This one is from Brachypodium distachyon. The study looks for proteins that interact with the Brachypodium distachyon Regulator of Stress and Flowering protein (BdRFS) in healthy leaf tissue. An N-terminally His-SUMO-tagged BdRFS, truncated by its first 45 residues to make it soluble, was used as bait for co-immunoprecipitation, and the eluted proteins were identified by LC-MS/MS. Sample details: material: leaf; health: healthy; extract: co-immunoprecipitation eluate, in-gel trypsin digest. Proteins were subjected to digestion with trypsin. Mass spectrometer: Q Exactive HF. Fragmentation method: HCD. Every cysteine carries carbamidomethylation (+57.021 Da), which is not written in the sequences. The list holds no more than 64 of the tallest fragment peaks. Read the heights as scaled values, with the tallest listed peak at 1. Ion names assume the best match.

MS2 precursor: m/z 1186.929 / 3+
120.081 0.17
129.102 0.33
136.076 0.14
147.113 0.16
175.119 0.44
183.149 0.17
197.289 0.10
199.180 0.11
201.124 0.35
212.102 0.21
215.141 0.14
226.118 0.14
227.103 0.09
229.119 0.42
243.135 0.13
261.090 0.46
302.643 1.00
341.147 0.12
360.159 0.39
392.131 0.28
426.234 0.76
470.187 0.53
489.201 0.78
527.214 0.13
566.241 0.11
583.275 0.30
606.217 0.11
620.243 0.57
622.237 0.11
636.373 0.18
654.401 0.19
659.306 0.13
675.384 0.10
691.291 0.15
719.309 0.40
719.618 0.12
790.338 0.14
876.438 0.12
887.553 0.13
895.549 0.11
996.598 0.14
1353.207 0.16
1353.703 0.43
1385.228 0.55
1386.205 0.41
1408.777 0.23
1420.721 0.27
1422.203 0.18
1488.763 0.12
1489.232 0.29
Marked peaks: 175.12 [y1] | 654.40 [y5] | 895.55 [y8] | 996.60 [y9] | 1385.23 [y27++] | 1420.72 [y28++] | 229.12 [b2] | 360.16 [b3] | 489.20 [b4] | 620.24 [b5] | 719.31 [b6] | 790.34 [b7] | 1353.21 [y27-CH4SO++] | 201.12 [a2] | 226.12 [internal-PAG] | 392.13 [internal-MEM] | 136.08 [immonium Y] | 1353.70 [y27-CH4SO++ 13C]
Suggested sequence: DIMEMVAPAGPM[Oxidation]YQAGTLSGNPLAMTAGIHTLKR
Estimated probability: 50%
Could also be: DIMEMVAPAGPMYQAGTLSGNPLAM[Oxidation]TAGIHTLKR (prob. 35%)
Protein's organism: Brachypodium distachyon | Precursor neutral mass: 3557.765 Da